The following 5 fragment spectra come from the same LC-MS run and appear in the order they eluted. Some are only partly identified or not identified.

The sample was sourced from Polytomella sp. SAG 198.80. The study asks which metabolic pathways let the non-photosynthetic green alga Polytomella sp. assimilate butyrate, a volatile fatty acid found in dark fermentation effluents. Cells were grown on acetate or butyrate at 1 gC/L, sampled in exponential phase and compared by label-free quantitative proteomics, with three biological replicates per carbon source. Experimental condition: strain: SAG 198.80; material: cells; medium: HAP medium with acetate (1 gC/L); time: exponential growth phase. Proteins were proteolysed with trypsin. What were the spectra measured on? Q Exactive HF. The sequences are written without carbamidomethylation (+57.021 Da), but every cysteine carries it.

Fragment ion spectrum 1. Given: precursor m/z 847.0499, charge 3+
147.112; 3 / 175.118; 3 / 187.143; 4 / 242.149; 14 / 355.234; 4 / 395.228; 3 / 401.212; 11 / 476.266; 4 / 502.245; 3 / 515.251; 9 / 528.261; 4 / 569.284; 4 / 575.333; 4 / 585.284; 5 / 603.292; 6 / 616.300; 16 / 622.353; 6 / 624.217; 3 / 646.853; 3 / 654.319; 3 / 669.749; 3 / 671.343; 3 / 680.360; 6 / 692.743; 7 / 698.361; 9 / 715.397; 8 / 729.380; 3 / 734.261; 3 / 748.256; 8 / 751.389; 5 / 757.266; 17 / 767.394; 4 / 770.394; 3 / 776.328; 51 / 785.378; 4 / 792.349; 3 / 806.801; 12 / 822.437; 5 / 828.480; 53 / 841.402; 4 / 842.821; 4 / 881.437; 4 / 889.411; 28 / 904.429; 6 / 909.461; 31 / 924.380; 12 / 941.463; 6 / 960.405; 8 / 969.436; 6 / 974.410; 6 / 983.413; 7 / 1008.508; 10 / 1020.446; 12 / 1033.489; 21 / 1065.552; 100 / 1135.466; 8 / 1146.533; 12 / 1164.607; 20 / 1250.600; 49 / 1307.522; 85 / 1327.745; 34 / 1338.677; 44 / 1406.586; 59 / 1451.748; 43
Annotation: 147.112 y1, 476.266 y4, 575.333 y5, 828.480 y8, 646.853 y12^2+, 1033.489 y19^2+, 692.743 b12^2+, 757.266 b13^2+, 806.801 b14^2+, 748.256 b13-H2O^2+, 924.380 b17-H2O^2+
Candidate peptides:
#1 ENTEGEYSGLEHEVVPGVVESLK with a calcium ion in place of two protons (+37.947 Da); the site is not settled [40%]
#2 none of these [60%]

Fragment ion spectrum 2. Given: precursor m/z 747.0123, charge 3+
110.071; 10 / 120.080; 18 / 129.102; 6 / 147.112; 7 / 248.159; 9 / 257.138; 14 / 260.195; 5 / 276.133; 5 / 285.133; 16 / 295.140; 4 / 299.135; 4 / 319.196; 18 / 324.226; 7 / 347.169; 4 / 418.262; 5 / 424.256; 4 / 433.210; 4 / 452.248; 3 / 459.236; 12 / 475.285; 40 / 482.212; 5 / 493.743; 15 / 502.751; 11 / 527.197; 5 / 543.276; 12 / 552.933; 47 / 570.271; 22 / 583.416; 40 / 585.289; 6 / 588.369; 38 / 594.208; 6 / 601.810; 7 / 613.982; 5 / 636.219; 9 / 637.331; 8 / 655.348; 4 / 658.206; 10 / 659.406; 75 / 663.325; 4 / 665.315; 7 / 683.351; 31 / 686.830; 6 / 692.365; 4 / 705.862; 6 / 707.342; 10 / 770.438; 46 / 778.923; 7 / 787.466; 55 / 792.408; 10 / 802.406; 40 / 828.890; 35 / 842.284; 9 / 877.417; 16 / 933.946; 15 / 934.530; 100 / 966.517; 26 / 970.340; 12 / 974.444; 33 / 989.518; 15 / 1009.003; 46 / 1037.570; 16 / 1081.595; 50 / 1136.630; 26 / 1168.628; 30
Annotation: 147.112 y1, 248.159 y2, 319.196 y3, 418.262 y4, 475.285 y5, 588.369 y6, 659.406 y7, 787.466 y8, 934.530 y9, 1081.595 y10, 1168.628 y11, 658.206 b7, 842.284 b9, 970.340 b10, 129.102 y1-H2O, 770.438 y8-NH3, 299.135 b4-H2O, 594.208 b7-CH4SO, 276.133 int(FQ), 295.140 int(FF), 347.169 int(FQA), 120.080 imm(F)
Candidate peptides:
#1 AGSTGM[Oxidation]DPSQTSFFQALGVATK, carrying a sodium ion in place of a proton (+21.982 Da) at an undetermined site [90%]

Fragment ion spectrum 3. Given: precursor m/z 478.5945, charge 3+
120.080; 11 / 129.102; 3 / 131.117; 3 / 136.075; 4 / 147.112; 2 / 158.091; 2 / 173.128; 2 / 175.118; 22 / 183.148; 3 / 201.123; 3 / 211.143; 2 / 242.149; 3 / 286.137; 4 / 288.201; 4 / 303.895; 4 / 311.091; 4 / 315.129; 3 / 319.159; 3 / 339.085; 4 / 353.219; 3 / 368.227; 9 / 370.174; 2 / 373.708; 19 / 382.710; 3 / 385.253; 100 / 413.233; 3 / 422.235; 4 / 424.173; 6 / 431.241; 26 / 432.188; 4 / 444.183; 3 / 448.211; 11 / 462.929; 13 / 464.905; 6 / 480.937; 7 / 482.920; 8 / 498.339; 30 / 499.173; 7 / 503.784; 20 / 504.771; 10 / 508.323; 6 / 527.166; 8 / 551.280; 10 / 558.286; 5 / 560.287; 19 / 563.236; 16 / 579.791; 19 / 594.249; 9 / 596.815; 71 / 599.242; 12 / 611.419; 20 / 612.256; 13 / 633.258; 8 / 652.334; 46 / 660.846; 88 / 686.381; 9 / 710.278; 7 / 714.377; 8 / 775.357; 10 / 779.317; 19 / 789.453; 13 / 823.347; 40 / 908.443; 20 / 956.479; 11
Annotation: 175.118 y1, 288.201 y2, 385.253 y3, 498.339 y4, 611.419 y5, 503.784 y8^2+, 596.815 y10^2+, 660.846 y11^2+, 242.149 b2, 823.347 b7, 158.091 y1-NH3, 368.227 y3-NH3, 652.334 y11-NH3^2+, 183.148 int(LP-CO), 211.143 int(LP), 315.129 int(QGE), 120.080 imm(F)
Candidate peptides:
#1 IQGEFPEILPIR, carrying a sodium ion in place of a proton (+21.982 Da) at an undetermined site [90%]

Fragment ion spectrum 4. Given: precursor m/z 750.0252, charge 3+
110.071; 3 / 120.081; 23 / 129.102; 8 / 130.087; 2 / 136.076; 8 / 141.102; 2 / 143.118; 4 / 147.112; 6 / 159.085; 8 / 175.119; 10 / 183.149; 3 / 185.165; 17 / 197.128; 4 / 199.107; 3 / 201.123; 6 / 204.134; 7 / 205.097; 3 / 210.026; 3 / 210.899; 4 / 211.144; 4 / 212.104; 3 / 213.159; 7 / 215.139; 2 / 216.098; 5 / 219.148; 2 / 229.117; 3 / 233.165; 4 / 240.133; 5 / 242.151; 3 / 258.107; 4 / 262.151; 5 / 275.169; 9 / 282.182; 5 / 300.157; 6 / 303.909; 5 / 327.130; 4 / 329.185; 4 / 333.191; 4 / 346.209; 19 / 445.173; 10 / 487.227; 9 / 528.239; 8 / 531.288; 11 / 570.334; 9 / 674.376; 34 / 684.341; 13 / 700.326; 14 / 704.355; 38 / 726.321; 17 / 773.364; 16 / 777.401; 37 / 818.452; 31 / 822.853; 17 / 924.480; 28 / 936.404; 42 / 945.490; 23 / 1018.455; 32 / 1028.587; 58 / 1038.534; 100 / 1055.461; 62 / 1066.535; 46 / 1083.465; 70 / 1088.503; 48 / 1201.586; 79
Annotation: 147.112 y1, 204.134 y2, 275.169 y3, 346.209 y4, 674.376 y7, 1066.535 y11, 1018.455 y21^2+, 213.159 b2, 936.404 b10, 1083.465 b11, 129.102 y1-H2O, 130.087 y1-NH3, 329.185 y4-NH3, 570.334 y6-NH3, 185.165 a2, 120.081 imm(F)
Candidate peptides:
#1 LVDTNGAGDAFVGGFMSQLAAGK with a sodium ion in place of a proton (+21.982 Da); the site is not settled [40%]
#2 none of these [60%]

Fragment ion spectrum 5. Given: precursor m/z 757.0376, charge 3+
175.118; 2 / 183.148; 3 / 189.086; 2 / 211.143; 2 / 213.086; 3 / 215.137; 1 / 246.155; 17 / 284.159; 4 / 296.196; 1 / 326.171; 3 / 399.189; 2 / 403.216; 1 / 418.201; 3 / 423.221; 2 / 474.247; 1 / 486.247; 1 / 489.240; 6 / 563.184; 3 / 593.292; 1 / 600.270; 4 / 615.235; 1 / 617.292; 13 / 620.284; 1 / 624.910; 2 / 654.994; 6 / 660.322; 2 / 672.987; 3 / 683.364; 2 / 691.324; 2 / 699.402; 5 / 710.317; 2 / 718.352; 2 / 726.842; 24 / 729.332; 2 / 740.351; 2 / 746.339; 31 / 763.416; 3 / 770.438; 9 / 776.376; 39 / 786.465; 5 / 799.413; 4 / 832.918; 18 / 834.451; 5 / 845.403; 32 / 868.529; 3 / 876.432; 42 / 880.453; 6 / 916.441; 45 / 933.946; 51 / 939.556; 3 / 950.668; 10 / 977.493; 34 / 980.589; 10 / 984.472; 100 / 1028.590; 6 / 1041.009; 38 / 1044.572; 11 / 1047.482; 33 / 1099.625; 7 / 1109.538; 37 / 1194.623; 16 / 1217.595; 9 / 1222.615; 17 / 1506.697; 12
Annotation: no assignments
Candidate peptides: not identified